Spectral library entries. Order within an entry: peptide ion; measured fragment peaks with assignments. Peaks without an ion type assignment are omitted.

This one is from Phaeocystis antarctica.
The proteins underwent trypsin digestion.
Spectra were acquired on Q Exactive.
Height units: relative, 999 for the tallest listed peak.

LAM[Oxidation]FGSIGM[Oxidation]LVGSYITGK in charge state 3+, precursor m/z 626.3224
130.086 [75] <y(1)-17>
136.075 [406] <Y immonium>
147.112 [183] <y(1)>
157.133 [56] <a(2)>
185.128 [149] <b(2)>
185.164 [170] <int(LV-28)>
187.107 [38] <y(2)-17>
201.123 [71] <y(4)-17(2+)>
204.133 [81] <y(2)>
205.063 [144] <int(GM[Oxidation])>
213.159 [51] <int(LV)>
215.138 [51] <int(IT)>
258.142 [53] <int(GSI)>
261.124 [67] <int(M[Oxidation]L)>
290.113 [49] <int(GSY-18)>
295.111 [72] <int(M[Oxidation]F)>
305.181 [507] <y(3)>
308.124 [76] <int(GSY)>
318.146 [50] <int(IGM[Oxidation])>
332.162 [80] <b(3)>
418.263 [190] <y(4)>
421.206 [51] <int(GSYI)>
559.287 [51] <b(6)-64>
581.328 [87] <y(5)>
623.283 [83] <b(6)>
668.351 [73] <y(6)>
725.381 [999] <y(7)>
775.375 [79] <b(8)-18>
793.387 [236] <b(8)>
824.446 [901] <y(8)>
937.522 [88] <y(9)>
940.423 [158] <b(9)>
Est. probability: 0.99